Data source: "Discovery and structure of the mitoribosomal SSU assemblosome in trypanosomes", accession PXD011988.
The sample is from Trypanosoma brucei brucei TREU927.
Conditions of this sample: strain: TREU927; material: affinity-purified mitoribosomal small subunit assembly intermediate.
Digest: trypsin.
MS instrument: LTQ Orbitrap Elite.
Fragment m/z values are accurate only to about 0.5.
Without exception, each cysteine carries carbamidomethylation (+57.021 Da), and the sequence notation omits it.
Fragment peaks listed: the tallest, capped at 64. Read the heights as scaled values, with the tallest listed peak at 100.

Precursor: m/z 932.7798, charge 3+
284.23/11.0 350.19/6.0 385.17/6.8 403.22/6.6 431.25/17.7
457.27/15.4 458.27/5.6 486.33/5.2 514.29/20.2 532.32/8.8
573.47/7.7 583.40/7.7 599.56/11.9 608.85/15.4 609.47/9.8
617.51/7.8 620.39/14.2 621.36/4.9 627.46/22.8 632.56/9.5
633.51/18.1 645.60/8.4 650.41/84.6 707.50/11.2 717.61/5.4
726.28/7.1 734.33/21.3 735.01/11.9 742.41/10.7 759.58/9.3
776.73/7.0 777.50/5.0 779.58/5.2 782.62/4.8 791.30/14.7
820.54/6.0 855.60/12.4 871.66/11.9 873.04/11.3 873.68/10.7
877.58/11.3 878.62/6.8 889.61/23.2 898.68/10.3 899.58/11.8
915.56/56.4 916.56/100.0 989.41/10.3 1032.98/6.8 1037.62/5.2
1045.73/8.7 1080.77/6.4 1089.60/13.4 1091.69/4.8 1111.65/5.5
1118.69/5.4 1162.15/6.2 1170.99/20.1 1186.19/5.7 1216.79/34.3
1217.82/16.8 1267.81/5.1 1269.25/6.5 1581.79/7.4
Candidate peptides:
#1 NM(ox)HFWDMIYNVIPELGLSYPGQR, probability 0.75
#2 NMHFWDM(ox)IYNVIPELGLSYPGQR, probability 0.25
The doubt is over which residue is modified.
Precursor neutral mass: 2795.318 Da
Fragment assignments, assuming the first:
457.27  y4
620.39  y5
707.50  y6
820.54  y7
877.58  y8
1216.79  y11
608.85  y11^2
1091.69  b8
734.33  b11^2
791.30  b12^2
989.41  b16^2
1045.73  b17^2
1170.99  b19^2
458.27  y4 iso1
621.36  y5 iso1
878.62  y8 iso1
1217.82  y11 iso1